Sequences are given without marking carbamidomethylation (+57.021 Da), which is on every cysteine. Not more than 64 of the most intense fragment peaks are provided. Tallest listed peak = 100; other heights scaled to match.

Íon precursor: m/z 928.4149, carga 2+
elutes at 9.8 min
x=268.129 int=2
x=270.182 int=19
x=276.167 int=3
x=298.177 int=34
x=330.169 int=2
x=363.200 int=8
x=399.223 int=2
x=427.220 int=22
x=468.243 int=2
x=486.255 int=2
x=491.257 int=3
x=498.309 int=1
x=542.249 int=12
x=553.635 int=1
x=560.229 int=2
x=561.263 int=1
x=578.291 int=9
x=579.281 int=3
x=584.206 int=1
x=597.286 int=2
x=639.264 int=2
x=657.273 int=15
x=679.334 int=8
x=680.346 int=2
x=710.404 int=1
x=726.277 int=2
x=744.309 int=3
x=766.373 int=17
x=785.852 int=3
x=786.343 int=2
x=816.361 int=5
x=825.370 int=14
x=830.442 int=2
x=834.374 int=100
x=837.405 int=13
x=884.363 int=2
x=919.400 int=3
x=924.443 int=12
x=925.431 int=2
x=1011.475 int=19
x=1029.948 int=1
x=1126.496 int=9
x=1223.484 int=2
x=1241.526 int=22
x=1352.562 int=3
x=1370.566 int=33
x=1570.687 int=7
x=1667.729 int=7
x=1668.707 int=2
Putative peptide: STPK[+72.0211]EDDSSASTSQSTR (confidence 75%)
Observed mass: 1854.815 Da
Identified fragments: 268.13 is b3-H2O; 270.18 is internal-PK[+72.0211]-CO; 276.17 is y2; 298.18 is internal-PK[+72.0211]; 330.17 is internal-K[+72.0211]E; 363.20 is y3; 399.22 is internal-TPK[+72.0211]; 427.22 is internal-PK[+72.0211]E; 468.24 is b4-H2O; 486.26 is b4; 491.26 is y4; 542.25 is internal-PK[+72.0211]ED; 561.26 is y5-NH3; 578.29 is y5; 597.29 is b5-H2O; 657.27 is internal-PK[+72.0211]EDD; 679.33 is y6; 744.31 is internal-PK[+72.0211]EDDS; 766.37 is y7; 785.85 is y14++; 825.37 is y15-H2O++; 834.37 is y15++; 837.41 is y8; 919.40 is parent-H2O++; 924.44 is y9; 1011.48 is y10; 1126.50 is y11; 1241.53 is y12; 1352.56 is y13-H2O; 1370.57 is y13; 1570.69 is y14; 1667.73 is y15

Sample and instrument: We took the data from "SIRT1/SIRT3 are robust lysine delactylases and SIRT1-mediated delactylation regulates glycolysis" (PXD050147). Sample from Homo sapiens. Digestion protease: trypsin. Precursors were fragmented using HCD; instrument: Q Exactive HF.